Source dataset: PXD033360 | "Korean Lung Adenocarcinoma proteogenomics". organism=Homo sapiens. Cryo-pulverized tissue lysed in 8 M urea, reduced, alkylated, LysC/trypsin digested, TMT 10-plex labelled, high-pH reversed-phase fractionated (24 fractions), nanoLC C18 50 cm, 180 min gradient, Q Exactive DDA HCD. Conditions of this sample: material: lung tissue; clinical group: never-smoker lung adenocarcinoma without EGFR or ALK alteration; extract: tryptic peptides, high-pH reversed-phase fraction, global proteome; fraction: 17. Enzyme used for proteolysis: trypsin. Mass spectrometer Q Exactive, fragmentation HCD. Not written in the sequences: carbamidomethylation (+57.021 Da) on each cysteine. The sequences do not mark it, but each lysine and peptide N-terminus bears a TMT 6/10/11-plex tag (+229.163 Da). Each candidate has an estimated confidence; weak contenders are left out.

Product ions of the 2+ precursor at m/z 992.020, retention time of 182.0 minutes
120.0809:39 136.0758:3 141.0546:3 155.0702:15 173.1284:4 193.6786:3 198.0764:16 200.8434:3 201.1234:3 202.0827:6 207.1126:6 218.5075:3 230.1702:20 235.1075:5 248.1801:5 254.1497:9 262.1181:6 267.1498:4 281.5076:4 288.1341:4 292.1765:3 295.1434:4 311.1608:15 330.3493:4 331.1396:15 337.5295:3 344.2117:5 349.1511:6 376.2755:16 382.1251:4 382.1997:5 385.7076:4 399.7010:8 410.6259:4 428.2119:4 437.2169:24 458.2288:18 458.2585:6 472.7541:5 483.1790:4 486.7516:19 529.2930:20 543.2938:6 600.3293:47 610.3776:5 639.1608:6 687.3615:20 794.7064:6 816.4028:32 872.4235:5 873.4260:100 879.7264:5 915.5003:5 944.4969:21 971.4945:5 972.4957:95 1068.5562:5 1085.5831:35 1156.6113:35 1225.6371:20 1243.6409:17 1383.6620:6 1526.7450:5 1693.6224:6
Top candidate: NNAASEGVLASFFNSLL
Estimated confidence: 0.99
Elemental formula: C86[13C]4H140N21[15N]O28
Cleavages seen: 11 of 16
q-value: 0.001
Cleavage: one end was not made by the enzyme
Annotated peaks: 120.0809 (Imm-F) | 173.1284 (internal SL-CO) | 201.1234 (internal SL) | 202.0827 (internal NS) | 207.1126 (internal SF-CO) | 230.1702 (whole tag) | 235.1075 (internal SF) | 262.1181 (internal FN) | 267.1498 (internal FF-CO) | 295.1434 (internal FF) | 331.1396 (internal FNS-H2O) | 344.2117 (b1) | 349.1511 (internal FNS) | 458.2585 (b2) | 529.2930 (b3) | 600.3293 (b4) | 687.3615 (b5) | 816.4028 (b6) | 873.4260 (b7) | 944.4969 (a8) | 972.4957 (b8) | 1068.5562 (b9-NH3) | 1085.5831 (b9) | 1156.6113 (b10) | 1225.6371 (b11-H2O) | 1243.6409 (b11)